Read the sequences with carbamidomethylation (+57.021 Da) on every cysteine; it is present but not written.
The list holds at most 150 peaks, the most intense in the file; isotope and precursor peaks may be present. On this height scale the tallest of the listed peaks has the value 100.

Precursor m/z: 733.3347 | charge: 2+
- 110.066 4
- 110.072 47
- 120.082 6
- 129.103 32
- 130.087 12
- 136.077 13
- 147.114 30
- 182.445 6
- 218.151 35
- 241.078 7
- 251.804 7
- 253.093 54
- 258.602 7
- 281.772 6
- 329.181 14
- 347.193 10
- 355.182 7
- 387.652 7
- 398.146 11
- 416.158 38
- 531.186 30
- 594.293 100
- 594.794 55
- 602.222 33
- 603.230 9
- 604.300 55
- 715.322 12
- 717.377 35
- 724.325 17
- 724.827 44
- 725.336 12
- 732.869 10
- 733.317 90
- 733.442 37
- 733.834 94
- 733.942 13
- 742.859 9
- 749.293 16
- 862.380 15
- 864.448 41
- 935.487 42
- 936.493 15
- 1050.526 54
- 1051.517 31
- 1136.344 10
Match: YDHDAFLGAEEAK (confidence 0.99)
Molecular formula: C65H92N16O23
Intensity explained: 70%
Organism: Homo sapiens
Precursor neutral mass: 1464.655 Da
Residues the ladder does not order: Y1-D2, G8-E10
Fragment assignments: 594.29 -> y11²⁺, 594.79 -> y11²⁺ 13C, 604.30 -> y6, 1050.53 -> y10, 253.09 -> int(DH), 110.07 -> imm. H, 724.83 -> p-NH3²⁺, 935.49 -> y9, 864.45 -> y8, 416.16 -> b3, 717.38 -> y7, 218.15 -> y2, 602.22 -> b5, 129.10 -> y1-H2O, 531.19 -> b4, 147.11 -> y1, 724.33 -> p-H2O²⁺, 749.29 -> b6, 936.49 -> y9 13C, 862.38 -> b7, 329.18 -> y3-H2O, 136.08 -> imm. Y, 130.09 -> y1-NH3, 398.15 -> b3-H2O, 347.19 -> y3, 603.23 -> b5 13C, 120.08 -> imm. F

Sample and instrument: The sample under study is from Homo sapiens. Spectra were acquired by HCD fragmentation.